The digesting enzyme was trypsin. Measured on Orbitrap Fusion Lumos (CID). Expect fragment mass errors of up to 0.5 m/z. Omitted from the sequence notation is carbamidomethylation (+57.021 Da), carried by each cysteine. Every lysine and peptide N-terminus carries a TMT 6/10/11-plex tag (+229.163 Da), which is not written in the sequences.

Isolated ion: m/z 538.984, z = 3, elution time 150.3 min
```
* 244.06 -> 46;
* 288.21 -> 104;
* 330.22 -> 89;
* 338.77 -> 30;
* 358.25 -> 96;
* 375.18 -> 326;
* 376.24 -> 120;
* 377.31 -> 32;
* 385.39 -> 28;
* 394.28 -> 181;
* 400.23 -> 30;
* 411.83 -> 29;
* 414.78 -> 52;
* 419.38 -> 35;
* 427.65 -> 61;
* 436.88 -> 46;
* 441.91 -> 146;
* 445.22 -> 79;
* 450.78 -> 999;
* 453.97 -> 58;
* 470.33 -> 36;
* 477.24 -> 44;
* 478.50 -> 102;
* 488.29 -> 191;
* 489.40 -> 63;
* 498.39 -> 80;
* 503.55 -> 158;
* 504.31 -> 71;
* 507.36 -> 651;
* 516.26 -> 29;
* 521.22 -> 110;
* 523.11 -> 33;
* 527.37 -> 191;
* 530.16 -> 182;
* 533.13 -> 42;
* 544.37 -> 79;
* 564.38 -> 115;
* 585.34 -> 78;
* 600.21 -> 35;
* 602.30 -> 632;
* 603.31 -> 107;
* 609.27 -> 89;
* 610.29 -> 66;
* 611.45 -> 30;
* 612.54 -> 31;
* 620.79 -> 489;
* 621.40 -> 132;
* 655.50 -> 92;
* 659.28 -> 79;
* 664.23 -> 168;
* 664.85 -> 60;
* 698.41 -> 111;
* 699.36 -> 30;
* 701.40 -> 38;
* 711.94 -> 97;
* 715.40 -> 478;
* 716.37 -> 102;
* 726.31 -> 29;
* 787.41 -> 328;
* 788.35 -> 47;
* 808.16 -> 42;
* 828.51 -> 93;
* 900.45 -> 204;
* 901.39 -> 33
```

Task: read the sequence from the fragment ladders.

A precursor at m/z 538.984 with charge 3+ means a neutral mass of 1613.930 Da.

With water plus a proton (19.018) as the starting point, the y ladder from the C-terminus reads:
y2 288.21: +269.19 = a gap (could be L/I + R, in either order)
y3 375.18: +86.97 = S
y4 488.29: +113.11 = L/I
y5 602.30: +114.01 = N
y6 715.40: +113.10 = L/I
y7 828.51: +113.11 = L/I
The whole peptide (MH+) lies 786.43 above the last y ion, matching residues not identified by this step

Reading from the N-terminal end, the b series starts at a proton (1.007):
b2 445.22: +444.21 = a gap (could be N + T, or Q + S, after taking off the terminal +229.16, in either order)
b3 544.37: +99.15 = V
b4 659.28: +114.91 = D
b5 787.41: +128.13 = Q
b6 900.45: +113.04 = L/I

Together the steps give (444.21 Da)VDQLLNLS(269.19 Da), with each open stretch written as its mass. Each L may be isoleucine.

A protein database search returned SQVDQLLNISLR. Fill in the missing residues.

444.21 Da is (+229.16)-SQ, whose residues add up to 444.254.
269.19 Da is LR, whose residues add up to 269.185.
Its calculated mass is 1613.930 Da, and the precursor gives 1613.930.

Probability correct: 99%
Matched peaks: 450.78 b6^2+, 507.36 b7^2+, 602.30 y5, 620.79 b9^2+, 715.40 y6, 787.41 b5, 375.18 y3, 900.45 b6, 527.37 y9-H2O^2+ or b3-NH3, 488.29 y4, 394.28 b5^2+, 664.23 b10^2+, 441.91 b6-H2O^2+, 564.38 b8^2+, 698.41 y6-NH3, 603.31 y5 M+1, 288.21 y2, 716.37 y6 M+1, 711.94 b11-H2O^2+, 358.25 y6^2+ or y3-NH3, 828.51 y7, 655.50 b10-H2O^2+, 445.22 b2, 659.28 b4, 544.37 b3, 585.34 y5-NH3, 489.40 y4 M+1, 414.78 y7^2+, 788.35 b5 M+1, 901.39 b6 M+1, 699.36 y6-NH3 M+1, 516.26 a3